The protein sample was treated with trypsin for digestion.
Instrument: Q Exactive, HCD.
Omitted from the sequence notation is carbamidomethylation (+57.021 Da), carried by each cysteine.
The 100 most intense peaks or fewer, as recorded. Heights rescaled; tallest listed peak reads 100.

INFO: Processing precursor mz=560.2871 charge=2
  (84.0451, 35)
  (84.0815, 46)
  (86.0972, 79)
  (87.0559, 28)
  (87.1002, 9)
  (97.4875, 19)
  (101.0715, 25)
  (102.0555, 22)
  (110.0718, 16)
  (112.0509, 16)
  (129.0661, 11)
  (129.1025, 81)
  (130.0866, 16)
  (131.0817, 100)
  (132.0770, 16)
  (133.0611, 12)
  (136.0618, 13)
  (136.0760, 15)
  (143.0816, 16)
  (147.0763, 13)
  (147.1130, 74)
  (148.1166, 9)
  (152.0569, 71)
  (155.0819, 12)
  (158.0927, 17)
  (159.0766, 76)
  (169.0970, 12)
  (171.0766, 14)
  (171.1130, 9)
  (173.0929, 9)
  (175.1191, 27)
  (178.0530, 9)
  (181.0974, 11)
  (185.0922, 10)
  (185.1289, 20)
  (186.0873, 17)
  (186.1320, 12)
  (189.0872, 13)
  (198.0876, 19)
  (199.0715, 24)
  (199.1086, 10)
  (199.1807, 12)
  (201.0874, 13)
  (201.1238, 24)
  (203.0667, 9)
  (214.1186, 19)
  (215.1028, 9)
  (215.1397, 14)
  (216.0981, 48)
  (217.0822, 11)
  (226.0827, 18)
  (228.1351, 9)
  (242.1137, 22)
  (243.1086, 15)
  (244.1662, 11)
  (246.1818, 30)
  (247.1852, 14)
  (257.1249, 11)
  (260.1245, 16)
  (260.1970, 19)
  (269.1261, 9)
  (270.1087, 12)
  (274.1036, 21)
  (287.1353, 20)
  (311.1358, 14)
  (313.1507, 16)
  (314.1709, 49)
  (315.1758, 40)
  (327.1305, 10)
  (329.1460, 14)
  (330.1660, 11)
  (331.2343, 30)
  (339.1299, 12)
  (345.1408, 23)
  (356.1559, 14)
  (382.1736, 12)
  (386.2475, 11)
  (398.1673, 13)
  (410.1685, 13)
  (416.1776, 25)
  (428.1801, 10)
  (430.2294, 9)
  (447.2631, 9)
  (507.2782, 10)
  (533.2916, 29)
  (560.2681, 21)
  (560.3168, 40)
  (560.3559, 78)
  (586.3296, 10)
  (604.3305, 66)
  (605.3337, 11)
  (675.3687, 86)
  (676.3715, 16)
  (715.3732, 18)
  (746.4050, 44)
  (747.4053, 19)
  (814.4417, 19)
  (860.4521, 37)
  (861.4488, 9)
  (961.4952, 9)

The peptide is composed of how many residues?
12 residues in total.

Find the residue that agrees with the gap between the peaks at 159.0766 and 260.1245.
The spacing comes out at 101.0479. That corresponds to threonine (T), residue mass 101.0477.

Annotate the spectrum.
y1 +K = 147.1130 | y2 +L = 260.1970 | y3 +A = 331.2343 | y5 +SD = 533.2916 | y6 +A = 604.3305 | y7 +A = 675.3687 | y8 +A = 746.4050 | y9 +N = 860.4521 | y10 +T = 961.4952 | b2 +SA = 159.0766 | b3 +T = 260.1245 | y1-H2O = 129.1025 | y1-NH3 = 130.0866 | b3-H2O = 242.1137 | b4-H2O = 356.1559 | b5-NH3 = 428.1801 | a2 = 131.0817 | internal AAA = 214.1186 | internal NAA = 257.1249 | internal ATN-H2O = 269.1261 | internal ASD = 274.1036 | internal ATN = 287.1353 | internal AASD = 345.1408 | immonium K-NH3 = 84.0815 | immonium L/I = 86.0972 | immonium N = 87.0559 | immonium L/I 13C = 87.1002 | y1 13C = 148.1166 | y6 13C = 605.3337 | y7 13C = 676.3715 | y8 13C = 747.4053 | y9 13C = 861.4488

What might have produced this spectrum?
SATNAAASDALK - firm, 99%

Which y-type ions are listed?
y1, y2, y3, y5, y6, y7, y8, y9 and y10.

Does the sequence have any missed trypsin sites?
None present.

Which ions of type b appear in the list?
b2 and b3.

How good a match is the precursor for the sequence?
Taking 560.2857 as the calculated m/z, the error equals +2.6 ppm.